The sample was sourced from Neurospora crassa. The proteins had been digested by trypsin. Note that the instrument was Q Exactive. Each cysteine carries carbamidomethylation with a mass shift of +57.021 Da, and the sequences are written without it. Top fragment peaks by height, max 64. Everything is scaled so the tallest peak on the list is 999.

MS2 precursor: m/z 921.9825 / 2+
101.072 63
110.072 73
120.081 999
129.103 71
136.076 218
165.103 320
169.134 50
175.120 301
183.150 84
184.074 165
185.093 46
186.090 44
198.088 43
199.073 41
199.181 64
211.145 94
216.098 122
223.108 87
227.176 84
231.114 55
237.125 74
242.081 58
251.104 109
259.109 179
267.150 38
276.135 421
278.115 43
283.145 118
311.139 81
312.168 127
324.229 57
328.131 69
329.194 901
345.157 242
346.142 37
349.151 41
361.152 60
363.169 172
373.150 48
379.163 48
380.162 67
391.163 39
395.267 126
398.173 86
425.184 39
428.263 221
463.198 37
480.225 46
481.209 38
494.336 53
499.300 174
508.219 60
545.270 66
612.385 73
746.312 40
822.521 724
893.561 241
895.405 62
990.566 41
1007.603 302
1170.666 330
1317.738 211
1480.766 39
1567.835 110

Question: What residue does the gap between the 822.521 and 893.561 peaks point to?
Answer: Gap 71.040: alanine (A), residue mass 71.037.

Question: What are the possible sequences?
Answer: FQSYFYNAPLLAVPGR
Estimated probability: 99%

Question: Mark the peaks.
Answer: 101.072 [imm(Q)]; 120.081 [imm(F)]; 136.076 [imm(Y)]; 175.120 [y1]; 183.150 [internal PL-CO]; 186.090 [internal NA]; 198.088 [internal QS-H2O]; 199.181 [internal LL-CO]; 211.145 [internal PL]; 216.098 [internal QS]; 223.108 [internal SY-CO]; 227.176 [internal LL]; 251.104 [internal SY]; 259.109 [b2-NH3]; 276.135 [b2]; 278.115 [internal YN]; 283.145 [internal YF-CO]; 311.139 [internal YF]; 312.168 [y3-NH3]; 324.229 [internal PLL]; 329.194 [y3]; 345.157 [b3-H2O]; 346.142 [b3-NH3]; 349.151 [internal YNA]; 361.152 [internal QSY-H2O]; 363.169 [b3]; 379.163 [internal QSY]; 380.162 [internal SYF-H2O]; 395.267 [internal APLL]; 398.173 [internal SYF]; 425.184 [internal FYN]; 428.263 [y4]; 494.336 [internal PLLAV]; 499.300 [y5]; 508.219 [b4-H2O]; 612.385 [y6]; 822.521 [y8]; 893.561 [y9]; 1007.603 [y10]; 1170.666 [y11]; 1317.738 [y12]; 1567.835 [y14]

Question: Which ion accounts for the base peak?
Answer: Peak m/z 120.081 -> imm(F): the immonium ion of phenylalanine.

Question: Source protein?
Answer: RNA helicase (NCU01612, Q1K557), residues 266 to 281.